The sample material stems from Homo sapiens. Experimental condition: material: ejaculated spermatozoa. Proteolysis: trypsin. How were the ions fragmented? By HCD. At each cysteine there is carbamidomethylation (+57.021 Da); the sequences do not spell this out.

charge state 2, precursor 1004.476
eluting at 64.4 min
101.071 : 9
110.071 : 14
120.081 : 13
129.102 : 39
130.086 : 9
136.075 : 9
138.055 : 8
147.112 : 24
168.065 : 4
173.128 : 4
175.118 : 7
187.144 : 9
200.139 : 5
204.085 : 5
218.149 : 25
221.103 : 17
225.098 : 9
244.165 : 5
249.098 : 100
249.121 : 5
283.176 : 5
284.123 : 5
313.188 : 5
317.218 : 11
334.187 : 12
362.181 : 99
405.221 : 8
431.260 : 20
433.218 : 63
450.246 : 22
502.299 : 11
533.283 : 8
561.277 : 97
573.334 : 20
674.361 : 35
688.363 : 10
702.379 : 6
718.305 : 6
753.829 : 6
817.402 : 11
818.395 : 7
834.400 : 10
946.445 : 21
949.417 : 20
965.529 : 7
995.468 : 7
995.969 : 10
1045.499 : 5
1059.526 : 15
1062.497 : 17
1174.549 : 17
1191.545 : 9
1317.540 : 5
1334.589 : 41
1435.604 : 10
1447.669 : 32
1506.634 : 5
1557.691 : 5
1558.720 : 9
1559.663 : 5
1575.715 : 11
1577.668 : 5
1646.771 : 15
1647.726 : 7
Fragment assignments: immonium Q = 101.071; immonium H = 110.071; y1-H2O = 129.102; y1-NH3 = 130.086; y1 = 147.112; y2-H2O = 200.139; y2 = 218.149; a2 = 221.103; b2 = 249.098; LAQ internal = 313.188; y3 = 317.218; a3 = 334.187; b3 = 362.181; a4 = 405.221; y4 = 431.260; b4 = 433.218; HLAQ internal = 450.246; y5 = 502.299; a5 = 533.283; b5 = 561.277; y6 = 573.334; b6 = 674.361; y7 = 688.363; b12++ = 718.305; b13++ = 753.829; y8 = 817.402; y9 = 946.445; b8 = 949.417; precursor-H2O++ = 995.468; precursor-NH3++ = 995.969; y10 = 1059.526; b9 = 1062.497; y11 = 1174.549; b10 = 1191.545; y12 = 1334.589; b12 = 1435.604; y13 = 1447.669; b13 = 1506.634; b14-H2O = 1559.663; y14 = 1575.715; y15 = 1646.771
Best candidate: (-17.03)-QHLAQLCDIEEDAANVAK, probability 99%
Intensity explained: 86% | Cleavages seen: 16 of 17 | From protein: Thioredoxin domain-containing protein 3 (NME8, Q8N427) | Organism: Homo sapiens | Observed mass: 2006.937 Da | Order not fixed by the main ion series: Q1-H2